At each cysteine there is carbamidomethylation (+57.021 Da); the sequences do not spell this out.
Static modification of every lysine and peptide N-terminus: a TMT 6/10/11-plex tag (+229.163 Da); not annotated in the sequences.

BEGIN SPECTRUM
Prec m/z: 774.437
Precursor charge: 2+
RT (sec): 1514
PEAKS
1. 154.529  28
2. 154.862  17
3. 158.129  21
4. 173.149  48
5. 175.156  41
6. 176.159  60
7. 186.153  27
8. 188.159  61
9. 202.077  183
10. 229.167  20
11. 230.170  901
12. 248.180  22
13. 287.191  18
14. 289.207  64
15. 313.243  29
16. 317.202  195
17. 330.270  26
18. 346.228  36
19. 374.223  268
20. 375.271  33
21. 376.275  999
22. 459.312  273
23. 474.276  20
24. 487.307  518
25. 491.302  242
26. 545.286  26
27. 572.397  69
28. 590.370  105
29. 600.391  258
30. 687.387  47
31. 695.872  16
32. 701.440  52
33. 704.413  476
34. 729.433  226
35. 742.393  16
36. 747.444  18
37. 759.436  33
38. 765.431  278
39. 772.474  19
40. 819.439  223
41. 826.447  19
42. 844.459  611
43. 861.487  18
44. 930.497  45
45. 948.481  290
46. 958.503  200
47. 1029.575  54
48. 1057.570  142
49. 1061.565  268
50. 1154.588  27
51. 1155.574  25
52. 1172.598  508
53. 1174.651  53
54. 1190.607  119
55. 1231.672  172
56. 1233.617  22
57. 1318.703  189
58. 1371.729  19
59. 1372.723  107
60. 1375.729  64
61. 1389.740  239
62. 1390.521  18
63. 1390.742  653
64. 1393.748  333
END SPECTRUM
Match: SGIIEDNVDK
Certainty: very strong
Formula: C61[13C]8H116N14[15N]2O23
Calculated mass: 1546.8608 Da
Explained intensity: 75%
Cleavages seen: 9 of 9
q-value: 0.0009
Protein match: 3-oxoacyl-[acyl-carrier-protein] synthase 2 (fabF, A0A1Z3W4X1)
Residues: 89-98
Observed mass: 1546.859 Da
Cleavage: one end was not made by the enzyme
Residues whose order the peaks leave open: none
Ion assignments: 376.275: y1 +K, 491.302: y2 +D, 590.370: y3 +V, 704.413: y4 +N, 819.439: y5 +D, 948.481: y6 +E, 1061.565: y7 +I, 1174.651: y8 +I, 1231.672: y9 +G, 317.202: b1 +S, 374.223: b2 +G, 487.307: b3 +I, 600.391: b4 +I, 729.433: b5 +E, 844.459: b6 +D, 958.503: b7 +N, 1057.570: b8 +V, 1172.598: b9 +D, 474.276: y2-NH3, 687.387: y4-NH3, 826.447: b6-H2O, 1154.588: b9-H2O, 1155.574: b9-NH3, 289.207: a1, 346.228: a2, 459.312: a3, 572.397: a4, 701.440: a5, 1029.575: a8, 765.431: precursor-H2O 2+, 230.170: intact tag

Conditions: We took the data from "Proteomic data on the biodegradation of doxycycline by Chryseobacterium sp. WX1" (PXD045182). Biological source: Chryseobacterium sp. P567. The digest was prepared with trypsin. Instrument and fragmentation method: Orbitrap Exploris 480, HCD.